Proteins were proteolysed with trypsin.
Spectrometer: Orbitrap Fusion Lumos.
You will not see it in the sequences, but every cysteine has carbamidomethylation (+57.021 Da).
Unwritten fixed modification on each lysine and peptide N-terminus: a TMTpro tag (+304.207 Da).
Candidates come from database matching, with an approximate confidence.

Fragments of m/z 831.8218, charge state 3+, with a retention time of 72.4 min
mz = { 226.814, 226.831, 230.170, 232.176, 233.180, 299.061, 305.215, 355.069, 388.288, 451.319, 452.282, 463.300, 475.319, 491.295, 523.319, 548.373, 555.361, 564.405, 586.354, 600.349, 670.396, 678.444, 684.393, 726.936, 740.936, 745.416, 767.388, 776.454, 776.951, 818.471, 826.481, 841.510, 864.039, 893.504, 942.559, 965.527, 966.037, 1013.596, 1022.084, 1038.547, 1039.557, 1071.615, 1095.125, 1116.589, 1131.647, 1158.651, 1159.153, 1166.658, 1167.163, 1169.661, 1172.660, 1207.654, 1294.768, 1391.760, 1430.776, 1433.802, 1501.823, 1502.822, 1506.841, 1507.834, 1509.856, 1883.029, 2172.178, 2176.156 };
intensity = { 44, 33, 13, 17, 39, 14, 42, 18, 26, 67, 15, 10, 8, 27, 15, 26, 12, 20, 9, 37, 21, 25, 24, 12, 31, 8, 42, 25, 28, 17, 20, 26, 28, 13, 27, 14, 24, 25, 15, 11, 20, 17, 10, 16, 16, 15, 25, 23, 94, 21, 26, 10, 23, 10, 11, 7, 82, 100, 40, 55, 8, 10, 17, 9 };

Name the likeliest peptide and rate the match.
1. FAEDKPALATYNLK (prob. 99%)

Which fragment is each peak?
y1+ 451.319; y2+ 564.405; y3+ 678.444; y4+ 841.510; y5+ 942.559; y6+ 1013.596; y9+ 1294.768; y10++ 864.039; b1+ 452.282; b2+ 523.319; b4+ 767.388; b5++ 600.349; b7++ 684.393; b8++ 740.936; b9++ 776.454; b12++ 965.527; b10-NH3++ 818.471; whole tag 305.215; b9++ M+1 776.951; b12++ M+1 966.037

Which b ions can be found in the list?
b1, b2, b4, b5, b7, b8, b9 and b12.

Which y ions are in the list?
y1, y2, y3, y4, y5, y6, y9 and y10.